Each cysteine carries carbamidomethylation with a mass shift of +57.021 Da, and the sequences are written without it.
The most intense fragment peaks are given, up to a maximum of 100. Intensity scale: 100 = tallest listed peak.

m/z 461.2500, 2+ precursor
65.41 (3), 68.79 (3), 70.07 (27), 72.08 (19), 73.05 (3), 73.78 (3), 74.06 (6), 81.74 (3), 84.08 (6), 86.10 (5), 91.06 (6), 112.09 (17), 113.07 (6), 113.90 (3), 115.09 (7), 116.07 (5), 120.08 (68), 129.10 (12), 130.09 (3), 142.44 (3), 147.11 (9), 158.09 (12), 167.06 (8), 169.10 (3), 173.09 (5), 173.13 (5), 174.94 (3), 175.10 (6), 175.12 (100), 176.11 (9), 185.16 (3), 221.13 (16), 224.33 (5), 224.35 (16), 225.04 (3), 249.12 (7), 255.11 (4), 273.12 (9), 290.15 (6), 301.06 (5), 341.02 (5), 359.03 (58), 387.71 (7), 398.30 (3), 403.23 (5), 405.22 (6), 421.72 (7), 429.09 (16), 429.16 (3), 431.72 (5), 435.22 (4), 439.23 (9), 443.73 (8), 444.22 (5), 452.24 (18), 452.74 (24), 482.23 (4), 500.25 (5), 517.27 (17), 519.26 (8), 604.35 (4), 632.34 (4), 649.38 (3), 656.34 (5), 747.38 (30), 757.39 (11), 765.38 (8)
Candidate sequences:
1. FTRNIDR (near certain)
Formula: C39H64N14O12
Theoretical neutral mass: 920.4828 Da
Precursor mass error: +2.9 ppm
Matched intensity: 53%
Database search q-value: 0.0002
Assignments: [(175.12, "y1"), (120.08, "F immonium"), (747.38, "b6"), (452.74, "precursor-NH3++"), (452.24, "precursor-H2O++"), (112.09, "R-NH3 immonium"), (517.27, "y4"), (221.13, "a2"), (158.09, "y1-NH3"), (757.39, "y6-NH3"), (273.12, "y2-NH3"), (519.26, "b4"), (249.12, "b2"), (387.71, "y6++"), (405.22, "b3"), (290.15, "y2"), (74.06, "T immonium"), (403.23, "y3"), (500.25, "y4-NH3"), (656.34, "y5-NH3"), (86.10, "L/I immonium")]

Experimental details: Sample origin: Streptomyces peucetius subsp. caesius. The peptides come from proteins digested with trypsin. Fragmentation was carried out by HCD, with Q Exactive HF as the instrument.